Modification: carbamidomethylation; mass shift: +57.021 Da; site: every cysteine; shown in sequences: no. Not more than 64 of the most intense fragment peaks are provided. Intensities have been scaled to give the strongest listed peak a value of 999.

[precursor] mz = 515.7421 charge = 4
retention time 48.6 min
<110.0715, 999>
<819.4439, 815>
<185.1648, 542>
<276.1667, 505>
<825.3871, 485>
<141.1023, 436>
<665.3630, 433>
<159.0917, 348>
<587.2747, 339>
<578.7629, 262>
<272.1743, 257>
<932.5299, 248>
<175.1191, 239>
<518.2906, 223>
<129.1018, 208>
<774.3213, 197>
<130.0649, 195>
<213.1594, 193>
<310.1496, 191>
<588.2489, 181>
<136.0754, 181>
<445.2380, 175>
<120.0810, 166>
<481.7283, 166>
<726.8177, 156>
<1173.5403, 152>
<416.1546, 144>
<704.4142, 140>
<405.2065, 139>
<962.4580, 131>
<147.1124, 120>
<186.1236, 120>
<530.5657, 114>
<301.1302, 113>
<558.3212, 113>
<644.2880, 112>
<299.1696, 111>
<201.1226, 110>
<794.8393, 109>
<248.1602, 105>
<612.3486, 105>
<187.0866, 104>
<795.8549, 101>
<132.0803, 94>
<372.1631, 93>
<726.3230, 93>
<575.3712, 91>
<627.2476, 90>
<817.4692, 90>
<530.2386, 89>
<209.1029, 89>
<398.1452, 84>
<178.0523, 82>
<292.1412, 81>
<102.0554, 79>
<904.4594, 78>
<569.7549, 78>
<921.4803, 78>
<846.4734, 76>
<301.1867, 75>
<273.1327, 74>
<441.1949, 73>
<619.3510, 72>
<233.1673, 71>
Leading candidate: IWTAHYDPNHCFIETR (confidence 99%)
Elemental formula: C93H130N26O26S
Explained intensity: 51%
Backbone bonds with an ion: 10 of 15
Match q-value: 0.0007
Observed mass: 2058.939 Da
Order not fixed by the main ion series: I1-A4, Y6-D7, P8-N9
Interpreted peaks:
102.0554  imm E
110.0715  imm H
120.0810  imm F
136.0754  imm Y
159.0917  imm W
175.1191  y_1
209.1029  int. AH
272.1743  a_2
273.1327  int. HY-CO
276.1667  y_2
292.1412  int. TAH-H2O
301.1302  int. HY
310.1496  int. TAH
372.1631  int. AHY
405.2065  y_3
416.1546  int. HYD
481.7283  y_7(2+)
518.2906  y_4
530.2386  y_12(3+)
578.7629  y_9-NH3(2+)
587.2747  y_9(2+)
665.3630  y_5
726.3230  y_11(2+)
794.8393  y_12(2+)
825.3871  y_6
962.4580  y_7
1173.5403  y_9
Apparently also in the isolation window: VLDELTLTK (2+, m/z 516.30): y_1 147.1124, b_2 213.1594, y_2 248.1602, y_5 575.3712, y_6 704.4142, y_7 819.4439, y_8 932.5299

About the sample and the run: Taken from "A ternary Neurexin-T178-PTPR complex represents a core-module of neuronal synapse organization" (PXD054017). Species listed for the study: Mus musculus and Rattus norvegicus. Experimental condition: genotype: T178B knockdown (shRNA); treatment: affinity purification with anti-PTPRS; method: Q Exactive HF-X, HCD top25. Digestion of the proteins employed trypsin.